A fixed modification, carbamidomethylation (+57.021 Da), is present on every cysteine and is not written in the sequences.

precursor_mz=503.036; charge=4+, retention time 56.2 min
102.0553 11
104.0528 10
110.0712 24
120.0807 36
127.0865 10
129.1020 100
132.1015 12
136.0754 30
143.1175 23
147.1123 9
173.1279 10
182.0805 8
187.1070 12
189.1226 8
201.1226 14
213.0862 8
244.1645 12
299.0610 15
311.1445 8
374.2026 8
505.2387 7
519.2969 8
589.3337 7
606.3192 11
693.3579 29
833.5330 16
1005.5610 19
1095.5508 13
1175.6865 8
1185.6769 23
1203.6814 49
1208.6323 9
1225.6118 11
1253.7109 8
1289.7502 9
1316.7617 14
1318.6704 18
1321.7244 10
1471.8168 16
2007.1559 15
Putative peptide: KVLKQVHPDTGISSKAMGI
Assignment confidence: strong, 90%
Modifications: none
Chemical formula: C88H153N25O26S
Calculated mass: 2008.1139 Da
Share of listed intensity explained: 31%
Bond coverage: 6 of 18
Measured neutral mass: 2008.115 Da
Interpreted peaks: b11 1203.6814, y7 693.3579, immonium H 110.0712, b11-H2O 1185.6769, b7 833.5330, b12 1316.7617, y1 132.1015, immonium M 104.0528, int. SSKA 374.2026, y2 189.1226, y5 519.2969, a11 1175.6865

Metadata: Organism: Mus musculus. Enzyme field: none; sample not digested. The instrument was Q Exactive.